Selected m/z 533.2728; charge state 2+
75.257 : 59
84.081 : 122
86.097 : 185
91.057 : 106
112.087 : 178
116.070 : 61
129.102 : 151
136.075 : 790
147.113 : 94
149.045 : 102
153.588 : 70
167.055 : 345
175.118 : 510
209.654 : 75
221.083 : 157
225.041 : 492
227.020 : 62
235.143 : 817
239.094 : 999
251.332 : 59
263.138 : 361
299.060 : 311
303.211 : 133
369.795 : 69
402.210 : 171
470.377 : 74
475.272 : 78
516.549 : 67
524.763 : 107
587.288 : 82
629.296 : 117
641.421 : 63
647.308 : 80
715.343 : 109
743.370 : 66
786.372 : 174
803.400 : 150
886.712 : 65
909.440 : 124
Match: YVAQESGRR (90%)
Modifications: none
Formula: C44H72N16O15
Calculated monoisotopic mass: 1064.5363 Da
Precursor error: -4.9 ppm
Intensity explained: 45%
Cleavages seen: 3 of 8
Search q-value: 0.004
Protein match: Uncharacterized protein (NITMOv2_1725, A0A0K2GB22)
Position in protein: 561-569
Measured neutral mass: 1064.531 Da
Order not shown by the fragments: Y1-V2, A3-E5, S6-R8
Peak labels:
75.257 : 59 n/a
84.081 : 122 n/a
86.097 : 185 n/a
91.057 : 106 n/a
112.087 : 178 imm(R-NH3)
116.070 : 61 n/a
129.102 : 151 n/a
136.075 : 790 imm(Y)
147.113 : 94 n/a
149.045 : 102 n/a
153.588 : 70 n/a
167.055 : 345 n/a
175.118 : 510 y1
209.654 : 75 n/a
221.083 : 157 n/a
225.041 : 492 n/a
227.020 : 62 n/a
235.143 : 817 a2
239.094 : 999 n/a
251.332 : 59 n/a
263.138 : 361 b2
299.060 : 311 n/a
303.211 : 133 n/a
369.795 : 69 n/a
402.210 : 171 y7 2+
470.377 : 74 n/a
475.272 : 78 y4
516.549 : 67 n/a
524.763 : 107 prec-NH3 2+
587.288 : 82 y5-NH3
629.296 : 117 n/a
641.421 : 63 n/a
647.308 : 80 n/a
715.343 : 109 y6-NH3
743.370 : 66 n/a
786.372 : 174 y7-NH3
803.400 : 150 y7
886.712 : 65 n/a
909.440 : 124 n/a

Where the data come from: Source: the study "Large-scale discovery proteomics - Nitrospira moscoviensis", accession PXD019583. The specimen is from Nitrospira moscoviensis. Sample details: run type: fraction series; strain: M-1; genome: NZ_CP011801.1; material: cells; medium: NOB mineral salts medium with nitrite; setting: membrane bioreactor, steady state; extract: soluble protein fraction, high pH reversed-phase fractionated; fraction: high pH fraction 8. The enzyme used for digestion was trypsin. Acquisition instrument: Q Exactive.